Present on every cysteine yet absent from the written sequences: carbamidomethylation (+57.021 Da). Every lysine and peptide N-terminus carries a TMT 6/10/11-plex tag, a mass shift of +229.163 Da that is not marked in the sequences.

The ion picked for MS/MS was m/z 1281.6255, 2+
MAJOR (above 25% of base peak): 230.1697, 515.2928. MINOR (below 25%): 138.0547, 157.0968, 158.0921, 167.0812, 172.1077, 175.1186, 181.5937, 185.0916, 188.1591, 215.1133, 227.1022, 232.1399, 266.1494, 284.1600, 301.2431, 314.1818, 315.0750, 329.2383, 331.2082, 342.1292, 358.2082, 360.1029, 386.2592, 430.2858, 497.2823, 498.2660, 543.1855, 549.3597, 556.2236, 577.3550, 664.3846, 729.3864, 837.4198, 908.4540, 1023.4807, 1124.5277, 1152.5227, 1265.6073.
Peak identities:
175.1186  y1
232.1399  y2
331.2082  y3
515.2928  y5
729.3864  y7
329.2383  b1
430.2858  b2
577.3550  b3
664.3846  b4
908.4540  b6
1023.4807  b7
1152.5227  b8
1265.6073  b9
158.0921  y1-NH3
215.1133  y2-NH3
314.1818  y3-NH3
497.2823  y5-H2O
498.2660  y5-NH3
301.2431  a1
549.3597  a3
1124.5277  a8
157.0968  int(VG)
167.0812  int(PS-H2O)
185.0916  int(PS)
227.1022  int(PE)
266.1494  int(PSV-H2O)
284.1600  int(PSV)
342.1292  int(PED)
360.1029  int(EDD)
556.2236  int(PEDVD)
230.1697  cleaved tag
Interpretation: VTFSEDDEIINPEDVDPSVGR, 99%
Mods: only the fixed ones
Precursor mass error: +1.1 ppm
Intensity explained: 90%
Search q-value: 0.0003
Measured neutral mass: 2561.236 Da

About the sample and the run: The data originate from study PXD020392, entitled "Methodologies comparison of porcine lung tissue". The biological source of the sample is Sus scrofa domesticus. The sample: material: lung tissue; tmt mix: control and hydrogen sulfide inhalation lung samples; fraction: fraction 4. Proteolysis was carried out with trypsin. Peptides were fragmented with HCD and the spectra were recorded on Orbitrap Fusion Lumos.